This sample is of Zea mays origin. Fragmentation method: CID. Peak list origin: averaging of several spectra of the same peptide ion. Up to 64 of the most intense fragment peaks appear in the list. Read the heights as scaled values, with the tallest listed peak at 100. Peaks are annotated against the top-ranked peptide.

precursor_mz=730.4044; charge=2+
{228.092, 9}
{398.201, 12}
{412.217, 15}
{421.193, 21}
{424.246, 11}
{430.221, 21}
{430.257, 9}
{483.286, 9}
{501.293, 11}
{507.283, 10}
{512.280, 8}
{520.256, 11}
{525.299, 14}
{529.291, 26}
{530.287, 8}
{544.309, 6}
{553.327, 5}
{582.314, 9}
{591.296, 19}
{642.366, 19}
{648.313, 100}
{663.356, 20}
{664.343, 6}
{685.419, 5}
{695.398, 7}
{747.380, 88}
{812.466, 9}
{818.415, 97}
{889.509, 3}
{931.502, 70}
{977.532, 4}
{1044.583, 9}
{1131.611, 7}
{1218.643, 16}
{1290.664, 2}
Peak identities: 421.193 y3+ +HQH, 520.256 y4+ +V, 591.296 y5+ +A, 648.313 y6+ +G, 747.380 y7+ +V, 818.415 y8+ +A, 931.502 y9+ +L, 1044.583 y10+ +L, 1131.611 y11+ +S, 1218.643 y12+ +S, 529.291 b6+, 642.366 b7+ +L, 398.201 b5-H2O+, 695.398 b8-H2O+, 501.293 a6+, 530.287 b6+ isotope
Leading candidate: VAASSLLAVGAVHQH (very strong)
Molecular formula: C64H106N20O19
Calculated monoisotopic mass: 1458.7943 Da
Bond coverage: 10 of 14
Order not fixed by the main ion series: V1-A3, H13-H15